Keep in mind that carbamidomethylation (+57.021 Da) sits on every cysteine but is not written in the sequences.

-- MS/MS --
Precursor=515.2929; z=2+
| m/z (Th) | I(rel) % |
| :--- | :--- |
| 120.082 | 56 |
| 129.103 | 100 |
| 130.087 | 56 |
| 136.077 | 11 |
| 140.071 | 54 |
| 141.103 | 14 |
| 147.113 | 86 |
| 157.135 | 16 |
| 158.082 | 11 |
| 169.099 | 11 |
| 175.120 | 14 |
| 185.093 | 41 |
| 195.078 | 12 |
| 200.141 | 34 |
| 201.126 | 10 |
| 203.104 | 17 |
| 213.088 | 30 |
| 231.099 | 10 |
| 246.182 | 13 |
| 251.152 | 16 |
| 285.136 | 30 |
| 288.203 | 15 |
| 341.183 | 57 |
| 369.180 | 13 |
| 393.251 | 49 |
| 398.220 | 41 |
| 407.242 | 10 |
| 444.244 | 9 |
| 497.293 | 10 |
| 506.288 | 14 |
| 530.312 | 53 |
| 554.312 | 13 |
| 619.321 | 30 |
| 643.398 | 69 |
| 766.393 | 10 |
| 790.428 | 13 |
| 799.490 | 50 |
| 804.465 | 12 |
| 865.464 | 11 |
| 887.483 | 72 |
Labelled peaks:
| m/z | ion |
|---|---|
| 120.08 | F immonium |
| 129.10 | y1-18 |
| 130.09 | y1-17 |
| 147.11 | y1 |
| 203.10 | a2 |
| 213.09 | b2-18 |
| 231.10 | b2 |
| 246.18 | y2 |
| 251.15 | int. LH |
| 285.14 | int. HF |
| 369.18 | b4-18 |
| 393.25 | y3 |
| 398.22 | int. LHF |
| 407.24 | int. GVLH |
| 497.29 | int. VLHF |
| 506.29 | p-18(2+) |
| 530.31 | y4 |
| 619.32 | b6-18 |
| 643.40 | y5 |
| 766.39 | b7-18 |
| 799.49 | y7 |
| 865.46 | b8-18 |
Putative IDs:
#1 ETGVLHFVK, probability 0.99
Formula: C48H76N12O13 | Calculated mass: 1028.5655 Da | Matched intensity: 65% | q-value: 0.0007 | Neutral mass: 1028.571 Da

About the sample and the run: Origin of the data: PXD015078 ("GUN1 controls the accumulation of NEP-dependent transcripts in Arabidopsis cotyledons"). Species: Arabidopsis thaliana. Recorded for this sample: strain: Col-0; genotype: wild type; material: seedlings (cotyledons); treatment: lincomycin; time: 6 days after sowing; extract: soluble protein fraction. Enzyme used for proteolysis: trypsin. Which instrument? Q Exactive.